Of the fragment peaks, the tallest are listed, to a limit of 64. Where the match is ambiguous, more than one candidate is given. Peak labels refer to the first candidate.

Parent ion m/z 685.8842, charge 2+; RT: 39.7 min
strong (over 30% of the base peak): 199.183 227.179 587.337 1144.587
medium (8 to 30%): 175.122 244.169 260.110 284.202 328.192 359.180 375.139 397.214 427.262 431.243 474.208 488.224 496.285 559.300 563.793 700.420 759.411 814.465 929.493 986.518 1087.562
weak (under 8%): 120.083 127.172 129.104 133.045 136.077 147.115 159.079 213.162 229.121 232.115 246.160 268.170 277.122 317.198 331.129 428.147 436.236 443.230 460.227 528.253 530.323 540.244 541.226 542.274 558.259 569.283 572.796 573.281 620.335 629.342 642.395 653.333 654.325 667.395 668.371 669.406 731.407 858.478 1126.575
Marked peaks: 175.122 -> y1+ +R, 246.160 -> y2+ +A, 317.198 -> y3+ +A, 431.243 -> y4+ +N, 587.337 -> y6+ +GV, 700.420 -> y7+ +I, 814.465 -> y8+ +N, 929.493 -> y9+ +D, 986.518 -> y10+ +G, 1087.562 -> y11+ +T, 1144.587 -> y12+ +G, 572.796 -> y12++, 629.342 -> y13++ +I, 227.179 -> b2+ +II, 284.202 -> b3+ +G, 1126.575 -> y12-H2O+, 563.793 -> y12-H2O++, 620.335 -> y13-H2O++, 653.333 -> b7-H2O+, 654.325 -> b7-NH3+, 199.183 -> a2+, 159.079 -> internal GT, 331.129 -> internal GTGD
Top candidate: IIGTGDNIGVNAAR [0.99]
Elemental formula: C57H99N19O20
Precursor error: +16.4 ppm
Species: Brochothrix thermosphacta
Measured neutral mass: 1369.754 Da
Peptide ends: one end was not made by the enzyme
Residues whose order the peaks leave open: G9-V10

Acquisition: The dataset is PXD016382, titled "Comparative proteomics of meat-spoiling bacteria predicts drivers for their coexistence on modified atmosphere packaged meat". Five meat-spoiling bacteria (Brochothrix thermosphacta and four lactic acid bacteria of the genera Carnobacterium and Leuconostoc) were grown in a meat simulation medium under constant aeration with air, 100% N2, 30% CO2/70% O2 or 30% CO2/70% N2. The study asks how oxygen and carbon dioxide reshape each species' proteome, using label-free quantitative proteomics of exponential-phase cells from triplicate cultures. Conditions of this sample: material: bacterial cells; medium: meat simulation medium; time: exponential growth phase. Digestion: trypsin. Spectra were recorded on Q Exactive HF-X using HCD fragmentation.